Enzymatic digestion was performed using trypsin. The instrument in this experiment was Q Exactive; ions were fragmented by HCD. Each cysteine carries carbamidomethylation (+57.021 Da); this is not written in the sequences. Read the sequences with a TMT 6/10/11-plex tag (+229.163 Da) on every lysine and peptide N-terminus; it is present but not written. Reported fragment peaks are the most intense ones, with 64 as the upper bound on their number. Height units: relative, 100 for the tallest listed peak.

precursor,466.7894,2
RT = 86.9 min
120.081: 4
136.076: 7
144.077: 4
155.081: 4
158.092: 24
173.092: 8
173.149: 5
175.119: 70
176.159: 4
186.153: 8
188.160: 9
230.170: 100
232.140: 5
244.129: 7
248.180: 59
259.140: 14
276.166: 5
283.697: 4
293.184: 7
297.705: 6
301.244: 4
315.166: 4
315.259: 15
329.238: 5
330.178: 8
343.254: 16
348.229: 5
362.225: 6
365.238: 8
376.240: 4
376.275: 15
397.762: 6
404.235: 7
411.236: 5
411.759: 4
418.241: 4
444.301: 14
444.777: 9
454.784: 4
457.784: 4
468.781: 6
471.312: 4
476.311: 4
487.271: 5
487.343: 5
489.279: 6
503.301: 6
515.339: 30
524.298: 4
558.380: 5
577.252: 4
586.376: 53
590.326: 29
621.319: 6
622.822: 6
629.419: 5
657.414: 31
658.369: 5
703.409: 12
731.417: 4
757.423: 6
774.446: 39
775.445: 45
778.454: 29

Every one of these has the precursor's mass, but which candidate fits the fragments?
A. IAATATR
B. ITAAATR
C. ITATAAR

B, namely ITAAATR. Matches (b and y ions) = 6 for A, 10 for B and 7 for C.

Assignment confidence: very strong
Assigned peaks: 158.092 [y1-NH3], 175.119 [y1], 230.170 [tag ion], 244.129 [int TAA], 259.140 [y2-NH3], 276.166 [y2], 315.166 [int TAAA], 315.259 [a1], 330.178 [y3-NH3], 343.254 [b1], 418.241 [y4], 444.301 [b2], 457.784 [parent-H2O++], 487.343 [a3], 489.279 [y5], 515.339 [b3], 558.380 [a4], 586.376 [b4], 590.326 [y6], 629.419 [a5], 657.414 [b5]